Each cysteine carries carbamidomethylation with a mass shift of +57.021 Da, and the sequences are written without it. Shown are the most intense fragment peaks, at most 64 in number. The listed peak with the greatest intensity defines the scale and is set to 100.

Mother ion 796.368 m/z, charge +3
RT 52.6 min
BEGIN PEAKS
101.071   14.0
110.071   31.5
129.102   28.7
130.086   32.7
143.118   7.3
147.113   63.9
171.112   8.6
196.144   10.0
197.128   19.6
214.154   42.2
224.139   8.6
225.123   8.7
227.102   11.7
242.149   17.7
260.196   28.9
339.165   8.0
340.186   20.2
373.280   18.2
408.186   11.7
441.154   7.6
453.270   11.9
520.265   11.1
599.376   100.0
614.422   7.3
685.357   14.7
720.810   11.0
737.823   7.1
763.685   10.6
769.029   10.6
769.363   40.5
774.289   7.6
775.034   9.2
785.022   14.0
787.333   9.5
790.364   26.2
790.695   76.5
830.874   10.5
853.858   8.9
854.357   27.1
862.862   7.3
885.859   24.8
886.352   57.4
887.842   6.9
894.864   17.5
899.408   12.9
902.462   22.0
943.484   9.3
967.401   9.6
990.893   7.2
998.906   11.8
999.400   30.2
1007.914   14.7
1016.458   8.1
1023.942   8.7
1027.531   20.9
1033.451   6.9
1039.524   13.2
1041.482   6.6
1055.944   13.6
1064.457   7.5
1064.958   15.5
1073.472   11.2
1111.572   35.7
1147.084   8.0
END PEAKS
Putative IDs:
1. QLNSFHSVM[Oxidation]CQHGMDPELIK	0.99
Chemical formula: C101H159N29O32S3 | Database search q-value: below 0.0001 | Protein's organism: Mus musculus | Observed mass: 2386.082 Da | Residues whose order the peaks leave open: Q1-L2, S4-F5, S7-V8, M9-Q11, G13-D15, P16-E17
Identified fragments:
  101.071 a1+
  110.071 immonium H
  129.102 y1-H2O+
  130.086 y1-NH3+
  147.113 y1+
  214.154 a2+
  224.139 b2-H2O+
  225.123 b2-NH3+
  227.102 int PE
  242.149 b2+
  260.196 y2+
  339.165 b3-NH3+
  340.186 int PEL
  373.280 y3+
  441.154 int HGMD
  453.270 int PELI
  520.265 y9++
  599.376 y5+
  737.823 y12++
  775.034 parent-CH4SO+++
  790.364 parent-H2O+++
  790.695 parent-NH3+++
  830.874 y14++
  885.859 b15-H2O++
  886.352 b15-NH3++
  894.864 b15++
  899.408 y15++
  902.462 y8+
  998.906 b17-H2O++
  999.400 b17-NH3++
  1007.914 b17++
  1016.458 y17++
  1039.524 y9+
  1041.482 y18-CH4SO++
  1055.944 b18-NH3++
  1064.457 b18++
  1064.958 y18-NH3++
  1073.472 y18++

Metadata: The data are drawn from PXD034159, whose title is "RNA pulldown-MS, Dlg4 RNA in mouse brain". Source organism: Mus musculus. Experimental condition: material: brain lysate; extract: RNA pulldown eluate (biotin elution). Proteins were proteolysed with trypsin. Acquisition was done on Q Exactive HF.